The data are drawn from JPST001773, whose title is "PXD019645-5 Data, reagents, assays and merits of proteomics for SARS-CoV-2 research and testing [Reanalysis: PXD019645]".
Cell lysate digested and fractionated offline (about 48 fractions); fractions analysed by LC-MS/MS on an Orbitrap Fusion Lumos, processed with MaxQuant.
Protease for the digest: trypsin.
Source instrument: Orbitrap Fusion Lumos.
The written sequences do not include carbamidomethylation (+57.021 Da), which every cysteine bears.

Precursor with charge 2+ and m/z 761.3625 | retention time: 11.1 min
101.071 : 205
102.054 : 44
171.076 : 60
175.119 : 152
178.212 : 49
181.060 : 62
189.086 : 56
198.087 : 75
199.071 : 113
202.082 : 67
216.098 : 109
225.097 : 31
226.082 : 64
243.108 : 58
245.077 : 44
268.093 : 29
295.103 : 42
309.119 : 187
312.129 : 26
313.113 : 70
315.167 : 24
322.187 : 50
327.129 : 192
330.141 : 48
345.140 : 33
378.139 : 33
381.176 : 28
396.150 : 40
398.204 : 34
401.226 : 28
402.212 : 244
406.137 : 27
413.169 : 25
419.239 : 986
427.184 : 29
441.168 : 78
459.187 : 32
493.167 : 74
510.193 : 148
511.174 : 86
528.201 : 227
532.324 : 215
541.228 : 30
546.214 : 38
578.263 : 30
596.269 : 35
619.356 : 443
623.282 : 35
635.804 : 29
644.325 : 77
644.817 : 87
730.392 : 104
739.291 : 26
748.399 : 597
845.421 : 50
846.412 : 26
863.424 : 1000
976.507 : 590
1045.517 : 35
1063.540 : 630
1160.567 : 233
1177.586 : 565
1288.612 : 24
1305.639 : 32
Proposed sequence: ESQNSLDESLPFR, 99%
Modified residues: none | Formula: C64H100N18O25 | Calculated monoisotopic mass: 1520.7107 Da | Mass error: -0.2 ppm | Order not fixed by the main ion series: E1-S2
Peak annotations:
  101.071 imm(Q)
  102.054 a1
  175.119 y1
  189.086 a2
  198.087 int. SQ-H2O
  199.071 b2-H2O
  202.082 int. NS
  216.098 int. SQ
  243.108 int. QN
  245.077 int. DE
  312.129 int. SQN-H2O
  315.167 int. NSL
  322.187 y2
  327.129 b3-H2O
  330.141 int. SQN
  345.140 b3
  401.226 y3-H2O
  402.212 y3-NH3
  419.239 y3
  441.168 b4-H2O
  459.187 b4
  528.201 b5-H2O
  532.324 y4
  546.214 b5
  619.356 y5
  644.325 y11-H2O++
  644.817 y11-NH3++
  730.392 y6-H2O
  748.399 y6
  845.421 y7-H2O
  863.424 y7
  976.507 y8
  1063.540 y9
  1160.567 y10-NH3
  1177.586 y10
  1288.612 y11-NH3
  1305.639 y11